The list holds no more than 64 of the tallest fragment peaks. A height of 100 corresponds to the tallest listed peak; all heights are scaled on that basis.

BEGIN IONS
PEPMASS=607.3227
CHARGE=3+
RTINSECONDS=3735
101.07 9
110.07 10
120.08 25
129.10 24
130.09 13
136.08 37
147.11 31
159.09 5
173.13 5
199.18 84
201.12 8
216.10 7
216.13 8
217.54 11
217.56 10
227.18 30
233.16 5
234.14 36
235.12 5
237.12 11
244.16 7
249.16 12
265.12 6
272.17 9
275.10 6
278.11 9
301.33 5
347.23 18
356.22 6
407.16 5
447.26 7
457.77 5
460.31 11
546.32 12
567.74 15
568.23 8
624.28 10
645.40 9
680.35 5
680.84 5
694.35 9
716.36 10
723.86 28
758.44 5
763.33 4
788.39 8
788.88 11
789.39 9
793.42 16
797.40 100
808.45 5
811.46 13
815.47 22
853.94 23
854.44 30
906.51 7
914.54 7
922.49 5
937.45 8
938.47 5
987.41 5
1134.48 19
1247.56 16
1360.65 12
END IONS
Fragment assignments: 147.11 [y1 +K], 234.14 [y2 +S], 347.23 [y3 +L], 460.31 [y4 +I], 680.35 [y11++], 723.86 [y12++ +S], 797.40 [y13++ +F], 853.94 [y14++ +L], 227.18 [b2 +IL], 1360.65 [b11], 129.10 [y1-H2O], 130.09 [y1-NH3], 216.13 [y2-H2O], 788.39 [y13-H2O++], 788.88 [y13-NH3++], 199.18 [a2], 173.13 [int(LS-CO)], 201.12 [int(LS)], 101.07 [imm Q], 120.08 [imm F], 854.44 [y14++ iso1]
Top hit: ILFSNREEQQDILSK
Confidence in the match: 99%
Mass error: -0.7 ppm
Intensity explained: 56%
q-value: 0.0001
Source protein: Cyclin-G-associated kinase (Gak, Q99KY4)
Species: Mus musculus
Precursor neutral mass: 1818.946 Da
Order taken from the database: N5-D11
Probably co-isolated: SQIHDIVLVGGSTRIPK (3+, m/z 607.35): 216.10 [b2], 244.16 [y2], 694.35 [b6], 793.42 [b7], 815.47 [y8], 914.54 [y9]

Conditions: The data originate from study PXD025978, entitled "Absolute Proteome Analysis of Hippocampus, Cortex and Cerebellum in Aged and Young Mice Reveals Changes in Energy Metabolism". Species of origin: Mus musculus. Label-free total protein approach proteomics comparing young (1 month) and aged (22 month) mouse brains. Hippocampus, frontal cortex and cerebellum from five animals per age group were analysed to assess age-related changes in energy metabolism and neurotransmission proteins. Recorded for this sample: strain: C57BL/10J; extract: SDS lysate, MED FASP LysC and trypsin digest. Digestion enzyme: trypsin. How were the spectra acquired? On Q Exactive HF, using HCD.